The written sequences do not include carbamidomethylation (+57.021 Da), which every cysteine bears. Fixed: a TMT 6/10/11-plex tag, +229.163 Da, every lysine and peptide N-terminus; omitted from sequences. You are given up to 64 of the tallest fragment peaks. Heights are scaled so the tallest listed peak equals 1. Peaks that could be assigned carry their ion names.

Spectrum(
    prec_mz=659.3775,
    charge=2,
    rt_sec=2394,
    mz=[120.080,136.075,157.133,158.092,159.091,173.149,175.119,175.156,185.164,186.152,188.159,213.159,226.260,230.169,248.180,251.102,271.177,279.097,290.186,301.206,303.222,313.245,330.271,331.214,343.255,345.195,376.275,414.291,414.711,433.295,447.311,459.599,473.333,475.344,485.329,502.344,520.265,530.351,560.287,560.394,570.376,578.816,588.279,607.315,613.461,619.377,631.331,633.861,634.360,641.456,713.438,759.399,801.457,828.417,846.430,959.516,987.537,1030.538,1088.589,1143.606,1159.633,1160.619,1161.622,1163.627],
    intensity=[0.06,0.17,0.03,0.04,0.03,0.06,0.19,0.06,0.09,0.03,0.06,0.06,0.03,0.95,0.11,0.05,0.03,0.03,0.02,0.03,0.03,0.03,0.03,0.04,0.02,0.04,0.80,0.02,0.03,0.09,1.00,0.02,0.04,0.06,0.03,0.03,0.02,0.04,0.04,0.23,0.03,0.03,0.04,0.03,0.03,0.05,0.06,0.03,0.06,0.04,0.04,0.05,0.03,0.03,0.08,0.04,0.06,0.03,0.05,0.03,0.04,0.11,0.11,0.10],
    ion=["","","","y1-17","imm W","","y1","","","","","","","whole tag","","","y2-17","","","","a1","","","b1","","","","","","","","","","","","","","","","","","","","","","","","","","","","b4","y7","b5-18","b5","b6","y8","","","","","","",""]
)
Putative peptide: TWNQSIALR
P(correct): 0.90
Also possible: n/a
Modifications: only the fixed ones
Formula: C56[13C]4H97N16[15N]O16
Precursor neutral mass: 1316.740 Da
Residues the ladder does not order: N3-Q4, A7-L8

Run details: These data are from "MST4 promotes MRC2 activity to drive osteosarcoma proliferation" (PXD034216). Sample from Homo sapiens. Sample conditions: strain: SaOS-2; material: osteosarcoma cells; tmt mix: MST4 overexpression and empty vector control, three replicates each. Protein cleavage by trypsin. Instrument: Orbitrap Fusion, HCD.